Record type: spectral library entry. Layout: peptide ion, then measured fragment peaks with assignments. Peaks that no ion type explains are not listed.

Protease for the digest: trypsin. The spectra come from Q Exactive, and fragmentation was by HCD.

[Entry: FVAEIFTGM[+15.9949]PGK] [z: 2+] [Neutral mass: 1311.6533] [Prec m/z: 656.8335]
Ion m/z	RA	annotation
104.053	5	imm(M)
120.080	81	imm(F)
129.102	32	y1-H2O
130.086	6	y1-NH3
131.081	9	TG-CO internal
147.112	11	y1
159.076	10	TG internal
173.091	7	AE-CO internal
201.086	19	AE internal
219.148	100	a2
247.143	58	b2
300.153	5	VAE internal
301.186	38	y3
314.169	10	AEI internal
318.179	20	b3
419.230	7	a4
447.221	20	b4
505.241	15	y5
542.294	7	b5-H2O
606.289	20	y6
689.357	16	b6-H2O
753.355	52	y7
802.444	10	y8-CH4SO
866.439	24	y8
995.481	15	y9
1002.519	24	y10-CH4SO
1066.516	48	y10
Confidence: high

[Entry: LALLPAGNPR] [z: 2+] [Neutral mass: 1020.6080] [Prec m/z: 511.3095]
Ion m/z	RA	annotation
86.097	51	imm(L/I)
157.133	7	a2
175.118	7	y1
183.148	8	LP-CO internal
185.128	39	b2
199.180	5	LL-CO internal
211.143	5	LP internal
227.174	3	LL internal
272.170	2	y2
298.211	47	b3
306.165	23	y6++
362.708	2	y7++
383.301	6	a4
411.297	2	b4
514.269	4	y5
594.294	3	y6-NH3
611.323	100	y6
724.406	9	y7
837.485	6	y8
Confidence: high